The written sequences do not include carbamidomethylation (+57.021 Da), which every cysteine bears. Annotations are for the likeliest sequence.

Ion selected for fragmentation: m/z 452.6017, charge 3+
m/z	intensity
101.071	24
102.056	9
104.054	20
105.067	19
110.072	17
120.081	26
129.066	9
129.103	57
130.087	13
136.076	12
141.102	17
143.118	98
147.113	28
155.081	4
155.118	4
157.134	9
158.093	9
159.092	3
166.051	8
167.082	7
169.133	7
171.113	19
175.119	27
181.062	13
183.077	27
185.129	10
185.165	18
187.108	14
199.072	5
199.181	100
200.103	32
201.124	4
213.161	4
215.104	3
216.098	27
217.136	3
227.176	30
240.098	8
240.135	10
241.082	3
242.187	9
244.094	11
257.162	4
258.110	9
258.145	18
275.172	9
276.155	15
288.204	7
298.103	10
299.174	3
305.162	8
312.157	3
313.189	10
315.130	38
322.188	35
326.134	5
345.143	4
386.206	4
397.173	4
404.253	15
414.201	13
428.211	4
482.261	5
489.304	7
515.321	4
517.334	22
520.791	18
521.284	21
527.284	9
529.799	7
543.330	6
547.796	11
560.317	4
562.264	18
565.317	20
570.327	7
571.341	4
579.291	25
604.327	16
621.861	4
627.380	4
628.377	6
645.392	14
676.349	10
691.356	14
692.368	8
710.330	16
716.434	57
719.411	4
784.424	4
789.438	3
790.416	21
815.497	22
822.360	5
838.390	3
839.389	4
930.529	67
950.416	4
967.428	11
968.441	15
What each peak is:
  147.113 y1
  276.155 y2
  404.253 y3
  517.334 y4
  645.392 y5
  716.434 y6
  815.497 y7
  930.529 y8
  529.799 y9²⁺
  565.317 y10²⁺
  621.861 y11²⁺
  227.176 b2
  129.103 y1-H2O
  130.087 y1-NH3
  258.145 y2-H2O
  627.380 y5-H2O
  628.377 y5-NH3
  520.791 y9-H2O²⁺
  521.284 y9-NH3²⁺
  199.181 a2
  299.174 int VAQ
  313.189 int LAQ
  315.130 int AQD
  414.201 int AQDV
  101.071 Q immonium
  102.056 E immonium
Candidate sequences:
1) ILAQDVAQLKEK (almost certain, 99%)
Mods: none
Monoisotopic mass: 1354.7820 Da
Error: +0.9 ppm
Share of listed intensity explained: 42%
Stretches of unproven order: none

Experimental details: Sample organism: Homo sapiens. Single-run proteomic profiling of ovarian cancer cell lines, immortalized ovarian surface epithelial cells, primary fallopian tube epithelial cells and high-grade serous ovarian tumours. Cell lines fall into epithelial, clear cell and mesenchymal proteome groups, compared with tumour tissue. Conditions of this sample: material: cell line; strain: PEO1. Proteolysis: trypsin. Fragmentation | HCD.